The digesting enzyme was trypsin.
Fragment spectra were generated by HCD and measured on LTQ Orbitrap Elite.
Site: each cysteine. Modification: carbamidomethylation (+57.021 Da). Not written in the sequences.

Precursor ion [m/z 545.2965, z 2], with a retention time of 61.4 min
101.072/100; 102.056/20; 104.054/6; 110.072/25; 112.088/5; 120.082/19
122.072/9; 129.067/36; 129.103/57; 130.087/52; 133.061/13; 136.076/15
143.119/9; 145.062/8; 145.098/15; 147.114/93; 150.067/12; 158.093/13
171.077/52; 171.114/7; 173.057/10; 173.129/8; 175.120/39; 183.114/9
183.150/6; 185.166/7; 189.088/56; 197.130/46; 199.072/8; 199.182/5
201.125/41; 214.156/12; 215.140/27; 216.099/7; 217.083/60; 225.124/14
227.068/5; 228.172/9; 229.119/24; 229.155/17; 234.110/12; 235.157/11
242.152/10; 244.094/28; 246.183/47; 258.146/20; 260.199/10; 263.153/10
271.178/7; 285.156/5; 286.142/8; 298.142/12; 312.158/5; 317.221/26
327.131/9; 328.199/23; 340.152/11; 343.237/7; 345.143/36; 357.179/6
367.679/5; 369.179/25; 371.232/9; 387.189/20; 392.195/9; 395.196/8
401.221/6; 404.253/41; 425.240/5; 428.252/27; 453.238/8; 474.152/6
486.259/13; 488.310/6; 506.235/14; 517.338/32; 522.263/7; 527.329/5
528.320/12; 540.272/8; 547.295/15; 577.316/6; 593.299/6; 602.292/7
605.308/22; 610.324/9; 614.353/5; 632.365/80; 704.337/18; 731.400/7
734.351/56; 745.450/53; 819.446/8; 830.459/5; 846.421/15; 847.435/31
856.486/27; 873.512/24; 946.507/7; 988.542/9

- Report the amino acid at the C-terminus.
  It is lysine (K).

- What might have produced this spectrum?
  TDQIDLSAVK
Posterior probability: 0.99

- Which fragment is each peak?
  m/z 101.072: immonium Q
m/z 129.103: y1-18
m/z 130.087: y1-17
m/z 147.114: y1
m/z 189.088: a2
m/z 199.072: b2-18
m/z 217.083: b2
m/z 228.172: y2-18
m/z 229.155: y2-17
m/z 246.183: y2
m/z 258.146: internal-SAV
m/z 317.221: y3
m/z 327.131: b3-18
m/z 345.143: b3
m/z 357.179: internal-DQI
m/z 371.232: internal-LSAV
m/z 387.189: internal-DLSA
m/z 404.253: y4
m/z 428.252: y8-18^2+
m/z 486.259: y9-17^2+
m/z 517.338: y5
m/z 614.353: y6-18
m/z 632.365: y6
m/z 745.450: y7
m/z 856.486: y8-17
m/z 873.512: y8
m/z 988.542: y9

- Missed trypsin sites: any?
  Zero missed sites.